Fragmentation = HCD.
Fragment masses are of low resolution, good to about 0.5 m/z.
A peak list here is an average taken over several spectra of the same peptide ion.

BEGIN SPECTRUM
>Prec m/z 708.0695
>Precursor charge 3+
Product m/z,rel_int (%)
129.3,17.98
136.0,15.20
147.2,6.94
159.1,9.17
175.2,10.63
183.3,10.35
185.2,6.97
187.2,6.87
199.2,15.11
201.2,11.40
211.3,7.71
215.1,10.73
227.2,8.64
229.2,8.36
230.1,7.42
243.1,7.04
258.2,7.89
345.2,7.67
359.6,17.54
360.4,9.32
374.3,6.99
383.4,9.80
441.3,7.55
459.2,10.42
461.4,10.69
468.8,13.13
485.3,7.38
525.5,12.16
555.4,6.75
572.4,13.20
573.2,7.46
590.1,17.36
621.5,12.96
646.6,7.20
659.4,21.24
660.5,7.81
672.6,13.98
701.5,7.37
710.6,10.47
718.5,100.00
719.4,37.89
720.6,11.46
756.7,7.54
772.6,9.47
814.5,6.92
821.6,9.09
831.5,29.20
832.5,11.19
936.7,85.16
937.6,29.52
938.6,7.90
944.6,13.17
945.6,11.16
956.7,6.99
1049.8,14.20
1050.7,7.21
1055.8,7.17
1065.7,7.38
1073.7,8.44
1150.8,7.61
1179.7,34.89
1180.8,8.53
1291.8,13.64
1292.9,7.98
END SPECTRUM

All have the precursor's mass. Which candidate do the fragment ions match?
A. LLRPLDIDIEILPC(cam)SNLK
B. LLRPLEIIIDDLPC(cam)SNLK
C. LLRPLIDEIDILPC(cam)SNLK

Best fit: A

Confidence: near certain
Peak assignments:
147.2,y1
199.2,a2
227.2,b2
374.3,y3
383.4,b3
461.4,y4
525.5,b9^2
590.1,b10^2
621.5,y5
646.6,b11^2
701.5,y6-NH3
718.5,y6
719.4,y6 M+1
814.5,y7-NH3
821.6,b7
831.5,y7
832.5,y7 M+1
936.7,b8
937.6,b8 M+1
944.6,y8
1049.8,b9
1050.7,b9 M+1
1073.7,y9
1291.8,b11
1292.9,b11 M+1